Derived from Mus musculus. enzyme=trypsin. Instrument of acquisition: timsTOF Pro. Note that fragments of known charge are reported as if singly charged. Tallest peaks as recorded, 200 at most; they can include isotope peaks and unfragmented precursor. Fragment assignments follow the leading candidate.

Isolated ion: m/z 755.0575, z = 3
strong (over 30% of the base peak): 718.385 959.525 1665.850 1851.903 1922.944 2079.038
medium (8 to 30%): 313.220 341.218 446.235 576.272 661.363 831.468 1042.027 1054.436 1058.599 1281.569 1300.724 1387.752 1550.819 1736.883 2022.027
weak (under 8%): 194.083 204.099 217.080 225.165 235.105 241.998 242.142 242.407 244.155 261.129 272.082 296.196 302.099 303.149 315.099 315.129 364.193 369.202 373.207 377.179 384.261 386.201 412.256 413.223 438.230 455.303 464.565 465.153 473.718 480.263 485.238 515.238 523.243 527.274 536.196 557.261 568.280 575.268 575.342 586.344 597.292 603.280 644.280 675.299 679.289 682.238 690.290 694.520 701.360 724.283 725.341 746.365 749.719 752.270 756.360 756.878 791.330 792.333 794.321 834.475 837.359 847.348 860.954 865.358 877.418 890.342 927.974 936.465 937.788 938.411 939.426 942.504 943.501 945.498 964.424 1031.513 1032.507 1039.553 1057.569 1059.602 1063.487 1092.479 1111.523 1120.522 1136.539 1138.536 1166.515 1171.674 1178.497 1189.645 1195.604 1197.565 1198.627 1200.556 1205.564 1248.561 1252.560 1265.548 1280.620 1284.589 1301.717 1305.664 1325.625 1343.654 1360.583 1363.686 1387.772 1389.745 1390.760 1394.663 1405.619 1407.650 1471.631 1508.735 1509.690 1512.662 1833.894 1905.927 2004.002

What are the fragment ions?
446.24 (y4); 661.36 (y6); 718.39 (y7); 831.47 (y8); 959.53 (y9); 480.26 (y9++); 1058.60 (y10); 1171.67 (y11); 586.34 (y11++); 1300.72 (y12); 1387.75 (y13); 1550.82 (y14); 1665.85 (y15); 1736.88 (y16); 1851.90 (y17); 1922.94 (y18); 2022.03 (y19); 2079.04 (y20); 341.22 (b4); 412.26 (b5); 1092.48 (b11); 1205.56 (b12); 701.36 (y7-NH3); 942.50 (y9-NH3); 1833.89 (y17-H2O); 1905.93 (y18-NH3); 2004.00 (y19-H2O); 1031.51 (y20-NH3++); 384.26 (a5); 217.08 (int. SE); 302.10 (int. DAD); 386.20 (int. QIGS); 943.50 (y9-NH3 M+1); 1059.60 (y10 M+1); 1301.72 (y12 M+1)

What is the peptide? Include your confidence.
1. AIGVADADYSELVQIGSKPSSR, probability 99%

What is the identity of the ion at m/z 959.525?
m/z 959.525: y9, the last 9 residues (QIGSKPSSR), charge 1+.

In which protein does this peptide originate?
Collagen alpha-1(XIV) chain (Col14a1, Q80X19), residues 1167 to 1188.